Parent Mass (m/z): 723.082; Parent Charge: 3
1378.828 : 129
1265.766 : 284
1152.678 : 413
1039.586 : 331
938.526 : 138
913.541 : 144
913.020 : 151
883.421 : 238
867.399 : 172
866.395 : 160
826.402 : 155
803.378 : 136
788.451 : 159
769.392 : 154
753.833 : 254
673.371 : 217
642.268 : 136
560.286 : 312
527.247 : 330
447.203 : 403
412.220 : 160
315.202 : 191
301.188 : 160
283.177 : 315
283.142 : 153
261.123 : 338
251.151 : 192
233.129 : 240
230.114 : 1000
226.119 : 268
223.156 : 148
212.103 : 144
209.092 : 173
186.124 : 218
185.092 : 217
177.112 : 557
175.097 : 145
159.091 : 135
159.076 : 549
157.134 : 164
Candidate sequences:
- SAAIPYWLLLTSQHLNVIK: probable
Monoisotopic mass: 2166.2201 Da; Bonds covered: 8 of 18; Protein match: Nischarin (Nisch, Q80TM9); Protein positions: 903-921; Protein's organism: Mus musculus; Residues whose order the peaks leave open: S1-A2, P5-W7, S12-K19
What each peak is:
b3	230.114
b2	159.076
y10	1152.678
PYW internal	447.203
y9	1039.586
IPYW internal	560.286
y11	1265.766
PYWLL internal	673.371
y15++	913.020
b3-H2O	212.103
y8	938.526
immonium W	159.091
y12	1378.828

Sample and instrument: Sample from Mus musculus. Sample conditions: strain: NRAS-mutated mouse melanoma cells; material: cultured melanoma cells; medium: HAM F-12 with 10% fetal bovine serum; extract: anti-ARAF immunoprecipitation, on-bead tryptic digest. The proteins had been digested by trypsin. Measured on Q Exactive HF-X (HCD).